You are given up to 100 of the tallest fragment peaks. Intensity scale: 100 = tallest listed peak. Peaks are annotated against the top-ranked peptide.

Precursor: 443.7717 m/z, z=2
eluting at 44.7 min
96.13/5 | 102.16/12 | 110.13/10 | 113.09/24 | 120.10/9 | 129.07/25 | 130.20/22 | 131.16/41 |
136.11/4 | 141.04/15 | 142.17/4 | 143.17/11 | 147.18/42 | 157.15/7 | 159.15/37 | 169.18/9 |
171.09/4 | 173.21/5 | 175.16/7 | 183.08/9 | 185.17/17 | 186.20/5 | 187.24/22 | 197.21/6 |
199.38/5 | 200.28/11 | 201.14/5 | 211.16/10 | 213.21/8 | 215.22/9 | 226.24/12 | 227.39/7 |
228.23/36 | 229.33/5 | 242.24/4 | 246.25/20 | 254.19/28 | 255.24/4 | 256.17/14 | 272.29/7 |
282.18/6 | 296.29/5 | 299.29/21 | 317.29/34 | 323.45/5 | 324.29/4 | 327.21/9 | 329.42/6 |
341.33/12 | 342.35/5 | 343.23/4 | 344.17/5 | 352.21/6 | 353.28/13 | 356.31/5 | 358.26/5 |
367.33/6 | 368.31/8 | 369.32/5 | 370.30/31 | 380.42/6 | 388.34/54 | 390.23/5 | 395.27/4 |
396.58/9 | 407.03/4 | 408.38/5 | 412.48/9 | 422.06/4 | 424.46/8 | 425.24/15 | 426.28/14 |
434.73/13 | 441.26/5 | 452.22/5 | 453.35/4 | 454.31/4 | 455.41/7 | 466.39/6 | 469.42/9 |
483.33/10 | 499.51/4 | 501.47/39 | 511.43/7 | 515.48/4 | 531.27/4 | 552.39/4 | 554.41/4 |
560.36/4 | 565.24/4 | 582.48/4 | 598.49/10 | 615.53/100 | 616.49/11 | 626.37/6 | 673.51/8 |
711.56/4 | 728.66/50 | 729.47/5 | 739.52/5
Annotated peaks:
615.53 y6
388.34 y4
728.66 y7
147.18 y1
131.16 a2
501.47 y5
159.15 b2
228.23 y2-18
317.29 y3
254.19 b3-18
299.29 y3-18
246.25 y2
141.04 b2-18
434.73 precursor-18^2+
616.49 y6 13C
368.31 b4-18
272.29 b3
729.47 y7 13C
711.56 y7-17
552.39 b6-18
Top candidate: GTLNIAAVK [almost certain]
Modifications: none
Backbone bonds with an ion: 7 of 8

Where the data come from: Proteins were digested with trypsin. Dissociation method: HCD. MS2 resolution: low (0.5 m/z tolerance).